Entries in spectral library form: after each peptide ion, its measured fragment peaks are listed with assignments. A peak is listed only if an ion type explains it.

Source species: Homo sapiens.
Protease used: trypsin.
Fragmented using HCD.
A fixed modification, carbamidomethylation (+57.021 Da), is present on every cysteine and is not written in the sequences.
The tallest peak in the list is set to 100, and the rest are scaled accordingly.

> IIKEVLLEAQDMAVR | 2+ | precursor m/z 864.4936
919.434	100 <y8>,
1145.602	79 <y10>,
751.911	78 <y13²⁺ iso1>,
1032.512	67 <y9>,
751.412	66 <y13²⁺>,
790.390	48 <y7>,
583.382	47 <b5>,
484.316	46 <b4>,
1244.664	42 <y11>,
1373.687	42 <y12>,
175.120	33 <y1>,
199.180	21 <a2>,
470.300	18 <int. IKEV>,
476.263	14 <y4>,
719.354	13 <y6>,
227.175	11 <b2>
Reliability: 99%

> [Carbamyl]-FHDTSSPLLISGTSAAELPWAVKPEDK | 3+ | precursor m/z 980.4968
1069.567	100 <y9>,
928.416	88 <b8>,
1041.500	74 <b9>,
488.235	72 <y4>,
355.176	51 <int. PWA>,
616.330	50 <y5>,
454.245	44 <int. PWAV>,
700.269	39 <b6-H2O>,
718.279	35 <b6>,
1154.587	29 <b10>,
582.339	29 <int. PWAVK>,
521.255	29 <b9²⁺>,
535.287	26 <y9²⁺>,
786.438	21 <y7>,
1182.654	21 <y10>,
1785.899	20 <y17>,
328.140	19 <b2>,
262.140	19 <y2>,
715.398	19 <y6>,
1382.730	19 <y12>,
443.167	19 <b3>,
544.216	18 <b4>,
577.795	18 <b10²⁺>,
1311.696	17 <y11>,
399.163	16 <b7-H2O²⁺>,
284.139	16 <int. PW>,
256.144	16 <int. PW-CO>,
972.515	15 <y8>,
228.097	14 <int. SGT-H2O>,
1540.798	13 <y14>,
900.420	11 <a8>,
1013.506	11 <a9>,
129.102	11 <y1-H2O>,
631.246	10 <b5>,
1453.781	9 <y13>,
598.319	9 <y5-H2O>,
408.170	8 <b7²⁺>,
470.224	8 <y4-H2O>,
1698.870	8 <y16>,
612.306	7 <b11-H2O²⁺>,
464.711	7 <b8²⁺>,
211.144	7 <int. PL>,
253.093	7 <int. HD>,
147.113	6 <y1>,
246.108	6 <int. SGT>,
1757.833	6 <b17>,
486.763	6 <y8²⁺>,
324.229	6 <int. PLL>,
1399.691	6 <b13>,
1898.987	6 <y18>,
201.123	5 <int. IS>,
183.149	5 <int. PL-CO>,
591.831	5 <y10²⁺>,
1641.862	5 <y15>,
354.143	5 <int. HDT>,
1297.669	5 <y25-H2O²⁺>,
910.411	4 <b8-H2O>,
258.124	4 <int. WA>
Reliability: 99%